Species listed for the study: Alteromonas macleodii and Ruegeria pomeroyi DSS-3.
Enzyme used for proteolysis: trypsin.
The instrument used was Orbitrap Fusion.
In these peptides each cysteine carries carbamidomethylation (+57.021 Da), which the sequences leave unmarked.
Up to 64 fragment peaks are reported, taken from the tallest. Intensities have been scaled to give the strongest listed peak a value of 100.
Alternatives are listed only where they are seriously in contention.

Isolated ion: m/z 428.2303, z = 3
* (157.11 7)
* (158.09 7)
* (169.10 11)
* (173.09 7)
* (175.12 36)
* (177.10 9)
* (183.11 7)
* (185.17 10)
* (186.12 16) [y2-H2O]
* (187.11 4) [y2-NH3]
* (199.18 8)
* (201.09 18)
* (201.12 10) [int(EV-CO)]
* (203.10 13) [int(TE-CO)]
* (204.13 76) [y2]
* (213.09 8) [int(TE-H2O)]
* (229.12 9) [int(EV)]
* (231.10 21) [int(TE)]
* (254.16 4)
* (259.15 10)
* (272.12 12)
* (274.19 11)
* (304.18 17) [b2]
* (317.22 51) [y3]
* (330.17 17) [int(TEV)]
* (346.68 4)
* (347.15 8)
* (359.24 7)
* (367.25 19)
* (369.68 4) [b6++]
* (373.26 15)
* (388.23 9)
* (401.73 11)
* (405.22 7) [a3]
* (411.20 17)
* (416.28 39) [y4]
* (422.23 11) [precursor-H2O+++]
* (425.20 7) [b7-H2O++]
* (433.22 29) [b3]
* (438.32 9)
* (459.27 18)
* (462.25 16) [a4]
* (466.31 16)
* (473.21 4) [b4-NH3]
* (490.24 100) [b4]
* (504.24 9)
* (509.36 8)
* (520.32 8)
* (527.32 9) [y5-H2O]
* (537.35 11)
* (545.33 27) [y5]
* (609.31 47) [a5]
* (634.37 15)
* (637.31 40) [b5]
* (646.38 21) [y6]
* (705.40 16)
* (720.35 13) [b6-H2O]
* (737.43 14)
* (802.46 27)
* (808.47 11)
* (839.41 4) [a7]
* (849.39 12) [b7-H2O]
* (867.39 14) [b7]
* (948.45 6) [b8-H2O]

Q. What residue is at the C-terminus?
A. Lysine (K).

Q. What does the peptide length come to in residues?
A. Residues: 11.

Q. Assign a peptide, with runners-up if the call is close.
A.
* RFEGFTEVLGK [near certain]
Probable co-eluting peptide: RPLVAAEAVPAGGFVVR/4 at m/z 428.00, with y1 175.12, b2 254.16, y2 274.19, b3 367.25, y3 373.26, b4 466.31, y4 520.32, b5 537.35, y6 634.37, y7 705.40, b7 737.43, y8 802.46, b8 808.47